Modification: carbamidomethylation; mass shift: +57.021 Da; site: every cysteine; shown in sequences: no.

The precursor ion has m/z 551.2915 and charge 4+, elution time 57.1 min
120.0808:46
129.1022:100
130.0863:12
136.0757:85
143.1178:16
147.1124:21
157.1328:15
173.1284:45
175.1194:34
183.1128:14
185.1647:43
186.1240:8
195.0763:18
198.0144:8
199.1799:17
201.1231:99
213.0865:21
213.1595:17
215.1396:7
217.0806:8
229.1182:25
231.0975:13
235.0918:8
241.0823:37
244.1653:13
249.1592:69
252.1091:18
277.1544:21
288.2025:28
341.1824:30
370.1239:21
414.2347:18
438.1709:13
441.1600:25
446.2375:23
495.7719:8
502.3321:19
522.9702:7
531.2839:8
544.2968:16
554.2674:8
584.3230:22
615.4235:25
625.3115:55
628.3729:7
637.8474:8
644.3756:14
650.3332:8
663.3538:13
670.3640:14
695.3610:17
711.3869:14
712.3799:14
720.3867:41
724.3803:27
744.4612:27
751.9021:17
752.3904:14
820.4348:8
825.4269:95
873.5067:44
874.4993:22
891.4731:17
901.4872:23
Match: EEEAIKLDGLNVAQM[+15.9949]KELR, firm
Modified residues: oxidation on M15
Precursor mass error: +0.3 ppm
Share of listed intensity explained: 17%
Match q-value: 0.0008
Taxon: Stylophora pistillata
Order not shown by the fragments: E1-I5, G9-N11, Q14-E17
Assigned peaks: y1 at 175.12, a2 at 231.10, b2-H2O at 241.08, y2 at 288.20, b3-H2O at 370.12, b4-H2O at 441.16, y7^2 at 446.24, y8^2 at 495.77, y14^3 at 544.30, y5-CH4SO at 628.37, y11^2 at 637.85, y12^2 at 695.36, y13^2 at 751.90, y6 at 820.43, y7 at 891.47

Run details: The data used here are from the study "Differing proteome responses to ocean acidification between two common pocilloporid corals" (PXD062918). Sample origin: Stylophora pistillata. The proteins had been digested by trypsin. Peptide fragmentation: HCD.